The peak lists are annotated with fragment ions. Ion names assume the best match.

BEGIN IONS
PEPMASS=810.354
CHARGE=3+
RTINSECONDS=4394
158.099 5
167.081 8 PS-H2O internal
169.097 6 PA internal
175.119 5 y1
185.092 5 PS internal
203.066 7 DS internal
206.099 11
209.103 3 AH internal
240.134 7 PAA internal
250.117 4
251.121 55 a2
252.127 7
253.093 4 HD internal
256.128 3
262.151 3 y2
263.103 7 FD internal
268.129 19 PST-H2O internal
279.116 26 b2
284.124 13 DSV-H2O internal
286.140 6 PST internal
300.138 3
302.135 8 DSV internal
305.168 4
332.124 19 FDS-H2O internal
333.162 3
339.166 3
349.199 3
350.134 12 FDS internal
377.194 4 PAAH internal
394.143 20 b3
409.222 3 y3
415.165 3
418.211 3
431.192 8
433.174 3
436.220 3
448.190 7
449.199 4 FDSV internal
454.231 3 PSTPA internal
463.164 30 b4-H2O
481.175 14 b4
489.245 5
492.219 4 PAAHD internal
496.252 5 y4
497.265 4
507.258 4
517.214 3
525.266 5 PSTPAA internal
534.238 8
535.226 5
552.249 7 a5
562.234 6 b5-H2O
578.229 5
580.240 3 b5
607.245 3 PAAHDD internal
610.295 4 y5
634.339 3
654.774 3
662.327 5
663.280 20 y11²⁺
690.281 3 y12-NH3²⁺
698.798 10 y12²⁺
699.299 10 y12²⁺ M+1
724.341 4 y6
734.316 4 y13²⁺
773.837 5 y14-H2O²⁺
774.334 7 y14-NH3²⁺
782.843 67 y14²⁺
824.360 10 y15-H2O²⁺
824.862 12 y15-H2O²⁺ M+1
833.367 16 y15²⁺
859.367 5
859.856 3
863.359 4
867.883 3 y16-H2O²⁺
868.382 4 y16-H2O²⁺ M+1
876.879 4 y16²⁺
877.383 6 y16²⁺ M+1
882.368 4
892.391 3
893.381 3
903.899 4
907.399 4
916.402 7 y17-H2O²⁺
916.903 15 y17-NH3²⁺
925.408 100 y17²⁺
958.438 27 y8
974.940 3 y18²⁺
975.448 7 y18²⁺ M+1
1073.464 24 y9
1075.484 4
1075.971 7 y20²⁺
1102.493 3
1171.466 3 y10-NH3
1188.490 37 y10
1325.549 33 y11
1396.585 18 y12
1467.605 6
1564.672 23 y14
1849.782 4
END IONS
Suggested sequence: MFDSVPSTPAAHDDFSNNSFSR
Probability: 0.99
Formula: C104H149N29O37S
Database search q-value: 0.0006
Neutral mass: 2428.040 Da
Cleavage: one end was not made by the enzyme
Order taken from the database: M1-F2, F15-S16

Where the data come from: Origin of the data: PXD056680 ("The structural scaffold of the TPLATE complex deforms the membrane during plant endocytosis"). Organism of origin: Arabidopsis thaliana. Proteolysis: trypsin.